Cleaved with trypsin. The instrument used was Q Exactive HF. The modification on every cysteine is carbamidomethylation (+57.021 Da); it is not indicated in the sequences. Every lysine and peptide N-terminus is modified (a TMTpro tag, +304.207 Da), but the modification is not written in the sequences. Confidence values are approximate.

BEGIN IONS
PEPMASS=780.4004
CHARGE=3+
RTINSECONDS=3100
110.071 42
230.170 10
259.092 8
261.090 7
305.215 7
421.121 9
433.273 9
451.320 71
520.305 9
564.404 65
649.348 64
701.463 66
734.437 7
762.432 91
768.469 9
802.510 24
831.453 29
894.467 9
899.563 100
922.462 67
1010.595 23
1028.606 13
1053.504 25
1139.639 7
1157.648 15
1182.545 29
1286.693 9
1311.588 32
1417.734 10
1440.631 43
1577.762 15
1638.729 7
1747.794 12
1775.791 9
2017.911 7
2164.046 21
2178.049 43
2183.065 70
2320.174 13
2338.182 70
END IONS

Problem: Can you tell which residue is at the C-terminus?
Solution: Lysine (K).

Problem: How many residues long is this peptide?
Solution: 15 residues.

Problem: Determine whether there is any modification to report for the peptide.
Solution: No modification to report.

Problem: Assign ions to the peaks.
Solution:
m/z 451.320: y1
m/z 564.404: y2
m/z 701.463: y3
m/z 802.510: y4
m/z 899.563: y5
m/z 1028.606: y6
m/z 1157.648: y7
m/z 1286.693: y8
m/z 1417.734: y9
m/z 1577.762: y10
m/z 433.273: b2
m/z 520.305: b3
m/z 649.348: b4
m/z 762.432: b5
m/z 922.462: b6
m/z 1053.504: b7
m/z 1182.545: b8
m/z 1311.588: b9
m/z 1440.631: b10
m/z 1638.729: b12
m/z 1775.791: b13
m/z 1010.595: y6-H2O
m/z 1139.639: y7-H2O
m/z 734.437: a5
m/z 894.467: a6
m/z 1747.794: a13
m/z 259.092: internal-EE
m/z 261.090: internal-ME
m/z 421.121: internal-CME
m/z 110.071: immonium H
m/z 305.215: intact tag

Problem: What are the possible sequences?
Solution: GASEICMEEEPTHLK
Assignment confidence: very strong

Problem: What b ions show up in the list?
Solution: b2, b3, b4, b5, b6, b7, b8, b9, b10, b12 and b13.